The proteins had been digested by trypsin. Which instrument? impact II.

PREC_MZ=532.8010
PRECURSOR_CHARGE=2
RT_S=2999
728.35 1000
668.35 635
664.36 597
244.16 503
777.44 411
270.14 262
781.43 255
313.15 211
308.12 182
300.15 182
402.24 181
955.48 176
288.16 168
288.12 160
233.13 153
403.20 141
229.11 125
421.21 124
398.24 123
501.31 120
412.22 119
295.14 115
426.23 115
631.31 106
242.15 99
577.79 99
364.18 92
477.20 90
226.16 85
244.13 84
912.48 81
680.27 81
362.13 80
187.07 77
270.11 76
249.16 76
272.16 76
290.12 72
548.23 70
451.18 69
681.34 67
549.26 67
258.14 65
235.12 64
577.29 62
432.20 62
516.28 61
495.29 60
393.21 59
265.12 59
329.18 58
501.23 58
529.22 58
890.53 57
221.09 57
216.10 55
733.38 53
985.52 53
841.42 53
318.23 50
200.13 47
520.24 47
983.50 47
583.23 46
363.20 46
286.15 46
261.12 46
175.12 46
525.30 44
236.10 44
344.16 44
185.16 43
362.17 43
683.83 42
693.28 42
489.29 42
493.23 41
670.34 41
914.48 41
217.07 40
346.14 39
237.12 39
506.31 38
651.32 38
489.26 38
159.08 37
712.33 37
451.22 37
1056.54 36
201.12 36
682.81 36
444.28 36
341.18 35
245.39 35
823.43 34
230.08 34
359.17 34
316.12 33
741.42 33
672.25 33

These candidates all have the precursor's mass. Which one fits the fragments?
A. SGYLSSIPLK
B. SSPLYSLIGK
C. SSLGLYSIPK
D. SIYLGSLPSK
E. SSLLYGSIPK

It is E, SSLLYGSIPK.

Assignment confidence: very high
Assigned peaks:
  226.16 y2-H2O
  242.15 y5-H2O²⁺
  244.16 y2
  258.14 int(GSI)
  270.14 b3-H2O
  288.16 b3
  421.21 int(LYGS)
  444.28 y4
  489.29 y9²⁺
  501.31 y5
  664.36 y6
  777.44 y7
  890.53 y8